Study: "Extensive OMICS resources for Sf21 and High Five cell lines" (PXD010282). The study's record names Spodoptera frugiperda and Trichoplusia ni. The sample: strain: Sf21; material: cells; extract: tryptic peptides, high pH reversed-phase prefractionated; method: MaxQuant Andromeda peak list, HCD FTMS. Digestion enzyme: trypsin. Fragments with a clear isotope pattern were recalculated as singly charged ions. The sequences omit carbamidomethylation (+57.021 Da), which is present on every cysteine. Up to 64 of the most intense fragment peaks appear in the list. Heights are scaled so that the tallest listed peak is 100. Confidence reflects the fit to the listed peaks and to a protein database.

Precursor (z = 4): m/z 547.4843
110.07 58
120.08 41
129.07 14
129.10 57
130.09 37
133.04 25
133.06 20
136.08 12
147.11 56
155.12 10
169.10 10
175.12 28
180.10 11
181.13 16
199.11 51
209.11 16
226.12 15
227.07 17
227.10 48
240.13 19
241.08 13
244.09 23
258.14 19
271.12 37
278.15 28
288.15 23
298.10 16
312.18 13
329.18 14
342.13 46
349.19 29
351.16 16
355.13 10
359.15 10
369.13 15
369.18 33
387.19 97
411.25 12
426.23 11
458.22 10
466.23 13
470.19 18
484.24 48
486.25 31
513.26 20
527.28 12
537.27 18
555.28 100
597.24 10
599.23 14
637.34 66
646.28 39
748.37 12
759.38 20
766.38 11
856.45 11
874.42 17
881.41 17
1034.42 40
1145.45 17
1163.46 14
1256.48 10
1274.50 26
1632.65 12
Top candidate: KEEPAPEDQECDLCHAMK 99%
Calculated monoisotopic mass: 2185.9078 Da; Mass error: +0.1 ppm; Matched intensity: 65%; Backbone bonds with an ion: 11 of 17; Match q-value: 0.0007; Measured neutral mass: 2185.908 Da; Stretches of unproven order: K1-E2, P6-Q9, C11-L13
Fragment annotation: 555.28 [b5], 387.19 [b3], 110.07 [imm(H)], 129.10 [y1-H2O], 147.11 [y1], 199.11 [internal EP-CO], 227.10 [internal EP], 484.24 [b4], 342.13 [internal PED], 1034.42 [y8], 646.28 [y5], 130.09 [y1-NH3], 369.18 [b3-H2O], 486.25 [y4], 349.19 [y3], 278.15 [y2], 1274.50 [y10-NH3], 133.04 [imm(C(cam))], 244.09 [internal DQ], 258.14 [b2], 240.13 [b2-H2O], 470.19 [internal PEDQ], 537.27 [b5-H2O], 1145.45 [y9-H2O], 298.10 [internal CH], 369.13 [internal CHA], 1163.46 [y9], 599.23 [internal PEDQE], 466.23 [b4-H2O], 527.28 [a5], 1632.65 [y13], 169.10 [internal PA]